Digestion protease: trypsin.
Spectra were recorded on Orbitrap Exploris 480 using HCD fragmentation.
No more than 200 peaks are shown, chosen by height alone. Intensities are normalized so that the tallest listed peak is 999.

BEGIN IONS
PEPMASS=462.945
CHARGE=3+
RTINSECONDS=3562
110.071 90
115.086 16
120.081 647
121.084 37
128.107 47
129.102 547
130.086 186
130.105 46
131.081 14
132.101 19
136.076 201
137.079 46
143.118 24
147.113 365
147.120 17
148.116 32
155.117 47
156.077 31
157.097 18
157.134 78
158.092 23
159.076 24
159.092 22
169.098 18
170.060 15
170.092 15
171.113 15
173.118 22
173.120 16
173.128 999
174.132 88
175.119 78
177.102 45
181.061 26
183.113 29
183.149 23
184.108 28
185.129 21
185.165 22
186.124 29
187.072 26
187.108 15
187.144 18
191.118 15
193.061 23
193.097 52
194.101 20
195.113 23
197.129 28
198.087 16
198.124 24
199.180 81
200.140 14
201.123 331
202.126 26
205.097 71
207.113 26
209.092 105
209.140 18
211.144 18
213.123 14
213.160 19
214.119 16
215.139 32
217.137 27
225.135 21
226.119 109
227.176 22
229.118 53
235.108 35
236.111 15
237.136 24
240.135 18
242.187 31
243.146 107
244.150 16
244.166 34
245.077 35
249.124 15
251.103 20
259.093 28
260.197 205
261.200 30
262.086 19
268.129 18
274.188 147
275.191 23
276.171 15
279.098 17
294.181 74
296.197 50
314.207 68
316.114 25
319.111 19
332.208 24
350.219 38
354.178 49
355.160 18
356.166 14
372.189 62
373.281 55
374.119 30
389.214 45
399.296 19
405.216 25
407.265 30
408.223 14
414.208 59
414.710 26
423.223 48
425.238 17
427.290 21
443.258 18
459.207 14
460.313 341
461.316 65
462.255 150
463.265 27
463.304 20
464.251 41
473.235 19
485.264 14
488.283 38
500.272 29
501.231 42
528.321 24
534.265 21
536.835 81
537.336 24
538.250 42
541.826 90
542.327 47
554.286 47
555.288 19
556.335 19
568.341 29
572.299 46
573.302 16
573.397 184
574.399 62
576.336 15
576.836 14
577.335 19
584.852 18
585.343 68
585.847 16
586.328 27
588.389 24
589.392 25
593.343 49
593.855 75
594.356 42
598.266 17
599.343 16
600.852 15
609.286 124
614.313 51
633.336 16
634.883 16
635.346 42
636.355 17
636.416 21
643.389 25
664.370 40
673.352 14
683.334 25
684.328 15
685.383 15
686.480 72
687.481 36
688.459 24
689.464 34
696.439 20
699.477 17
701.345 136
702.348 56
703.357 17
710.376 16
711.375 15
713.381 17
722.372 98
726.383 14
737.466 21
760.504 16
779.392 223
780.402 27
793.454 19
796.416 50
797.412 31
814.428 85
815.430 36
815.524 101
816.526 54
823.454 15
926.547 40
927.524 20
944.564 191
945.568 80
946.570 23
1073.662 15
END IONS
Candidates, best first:
1. TVNKEELISLIK (99%)
Formula: C62H111N15O20 | Monoisotopic mass: 1385.8130 Da | Share of listed intensity explained: 52% | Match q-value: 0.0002 | Observed mass: 1385.813 Da
Peak identities:
y1 147.11
y2 260.20
y3 373.28
y3^2+ 187.14
y4 460.31
y5 573.40
y6 686.48
y7 815.52
y8 944.56
y9^2+ 536.84
y10^2+ 593.86
y11^2+ 643.39
b2 201.12
b4 443.26
b5 572.30
b6 701.35
b7 814.43
y1-18 129.10
y1-17 130.09
y2-18 242.19
y8-18 926.55
y9-17^2+ 528.32
y10-18^2+ 584.85
y10-17^2+ 585.34
b2-18 183.11
b6-18 683.33
b7-18 796.42
a2 173.13
a6 673.35
VN-28 internal 186.12
LI-28 internal 199.18
VN internal 214.12
LI internal 227.18
NK internal 243.15
EE internal 259.09
LIS-18 internal 296.20
LIS internal 314.21
NKE-18 internal 354.18
NKE internal 372.19
LISL internal 427.29
EELI internal 485.26
KEEL internal 500.27
NKEE internal 501.23
y1-18 13C 130.11
y1 13C 148.12
a2 13C 174.13
b2 13C 202.13
NK internal 13C 244.15
y2 13C 261.20
y4 13C 461.32
y9^2+ 13C 537.34
b5 13C 573.30
y5 13C 574.40
y10-17^2+ 13C 585.85
y10^2+ 13C 594.36
y6 13C 687.48
b6 13C 702.35
b6 13C2 703.36
b7 13C 815.43
y7 13C 816.53
y8 13C 945.57
y8 13C2 946.57